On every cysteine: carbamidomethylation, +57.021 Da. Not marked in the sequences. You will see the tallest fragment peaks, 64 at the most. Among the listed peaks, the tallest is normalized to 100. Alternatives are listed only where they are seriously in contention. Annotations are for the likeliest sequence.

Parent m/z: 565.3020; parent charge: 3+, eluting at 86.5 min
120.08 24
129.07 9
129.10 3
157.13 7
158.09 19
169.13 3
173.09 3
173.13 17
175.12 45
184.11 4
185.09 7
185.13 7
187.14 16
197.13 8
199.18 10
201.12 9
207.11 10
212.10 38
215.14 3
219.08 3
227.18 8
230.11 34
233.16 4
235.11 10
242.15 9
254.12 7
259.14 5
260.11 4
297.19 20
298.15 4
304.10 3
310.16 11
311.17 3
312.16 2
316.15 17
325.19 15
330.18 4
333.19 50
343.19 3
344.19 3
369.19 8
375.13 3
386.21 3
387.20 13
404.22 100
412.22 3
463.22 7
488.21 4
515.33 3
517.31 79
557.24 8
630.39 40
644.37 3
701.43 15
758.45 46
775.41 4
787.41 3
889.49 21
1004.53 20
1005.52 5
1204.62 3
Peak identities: 175.12 -> y(1) +R, 333.19 -> y(3) +GT, 404.22 -> y(4) +A, 517.31 -> y(5) +L, 630.39 -> y(6) +L, 701.43 -> y(7) +A, 758.45 -> y(8) +G, 129.07 -> b(2) +GA, 230.11 -> b(3) +T, 343.19 -> b(4) +I, 158.09 -> y(1)-NH3, 259.14 -> y(2)-NH3, 386.21 -> y(4)-H2O, 387.20 -> y(4)-NH3, 212.10 -> b(3)-H2O, 325.19 -> b(4)-H2O, 157.13 -> internal-AL-CO, 173.09 -> internal-AT, 185.13 -> internal-AL, 187.14 -> internal-TI-CO, 197.13 -> internal-TI-H2O, 199.18 -> internal-LL-CO, 215.14 -> internal-TI, 227.18 -> internal-LL, 242.15 -> internal-GAL, 120.08 -> immonium F
Putative peptide: GATIFALDM(+15.99)GALLAGTR
Match probability: 99%
Modified residues: oxidation on M9; Molecular formula: C74H124N20O23S; Monoisotopic mass: 1692.8869 Da; Error: -1.6 ppm; Bond coverage: 10 of 16; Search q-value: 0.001; Neutral mass: 1692.884 Da

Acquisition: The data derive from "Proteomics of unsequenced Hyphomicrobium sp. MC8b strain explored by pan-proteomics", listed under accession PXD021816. The sample derives from Hyphomicrobium sp. MC8b. Sample conditions: strain: MC8b; material: cells; medium: mineral minimal medium; time: exponential phase; genome: PRJEB40967. Digestion of the proteins employed trypsin. Mass spectrometer used: Q Exactive HF.